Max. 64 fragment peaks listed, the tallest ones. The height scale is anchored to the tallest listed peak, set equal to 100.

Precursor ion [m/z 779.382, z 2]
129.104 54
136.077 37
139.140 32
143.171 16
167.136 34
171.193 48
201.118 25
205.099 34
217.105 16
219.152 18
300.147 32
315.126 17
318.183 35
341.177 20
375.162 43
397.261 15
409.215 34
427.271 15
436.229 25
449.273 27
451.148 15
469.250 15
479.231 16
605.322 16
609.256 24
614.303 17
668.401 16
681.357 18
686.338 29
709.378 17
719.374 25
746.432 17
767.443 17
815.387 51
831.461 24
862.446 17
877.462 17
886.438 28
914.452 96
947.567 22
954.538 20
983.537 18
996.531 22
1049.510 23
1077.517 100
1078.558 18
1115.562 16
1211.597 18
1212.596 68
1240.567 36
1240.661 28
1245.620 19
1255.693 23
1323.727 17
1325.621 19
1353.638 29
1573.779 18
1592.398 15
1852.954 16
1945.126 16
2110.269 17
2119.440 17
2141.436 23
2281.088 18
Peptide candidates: {"AERSIEEVYYLW": "99%"}
Modified residues: none | Monoisotopic mass: 1556.7511 Da | Explained intensity: 25% | Cleavages seen: 6 of 11 | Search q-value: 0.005 | Measured neutral mass: 1556.749 Da
Annotated peaks: 136.077 -> Imm-Y, 205.099 -> y1+, 318.183 -> y2+, 686.338 -> b6+, 815.387 -> b7+, 914.452 -> b8+, 1077.517 -> b9+, 1240.567 -> b10+

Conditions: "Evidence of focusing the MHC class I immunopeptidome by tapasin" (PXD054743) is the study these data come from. Sample from Homo sapiens. Conditions of this sample: strain: LCL 721.220; material: B-lymphoblast cell line; genotype: HLA-B*44:02 with tapasin; extract: MHC class I immunoaffinity purified peptides, acid eluted; fraction: 8. The peptides under study were measured in the absence of a protease digestion step. MS/MS acquired on TripleTOF 5600.